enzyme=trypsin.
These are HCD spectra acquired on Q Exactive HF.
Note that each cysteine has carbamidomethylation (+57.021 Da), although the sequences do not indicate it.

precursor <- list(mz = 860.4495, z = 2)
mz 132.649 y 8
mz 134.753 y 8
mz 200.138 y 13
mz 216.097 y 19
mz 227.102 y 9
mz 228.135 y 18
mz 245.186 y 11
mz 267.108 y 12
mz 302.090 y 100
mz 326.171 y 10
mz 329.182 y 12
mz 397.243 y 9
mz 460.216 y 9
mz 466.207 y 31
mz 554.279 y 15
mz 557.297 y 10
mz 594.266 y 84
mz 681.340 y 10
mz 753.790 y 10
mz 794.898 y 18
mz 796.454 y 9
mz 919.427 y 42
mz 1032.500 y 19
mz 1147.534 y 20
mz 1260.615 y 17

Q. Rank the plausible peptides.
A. HEAQQPEVLDITNLI (firm, 99%)

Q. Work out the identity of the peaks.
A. 594.266: b5, 919.427: b8, 466.207: b4, 1147.534: b10, 1032.500: b9, 216.097: int(TN), 228.135: int(NL), 794.898: b14 2+, 1260.615: b11, 554.279: int(PEVLD), 200.138: int(NL-CO), 329.182: int(ITN), 267.108: b2, 245.186: y2, 681.340: b12 2+, 326.171: int(PEV), 460.216: b8 2+, 227.102: int(PE)

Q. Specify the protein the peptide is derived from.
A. Large ribosomal subunit protein uL13 (rplM, A0A3Q8C8K0, Liquorilactobacillus hordei), residues 133 to 147.

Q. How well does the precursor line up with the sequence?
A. We calculate m/z 860.4492, so the error is +0.3 ppm.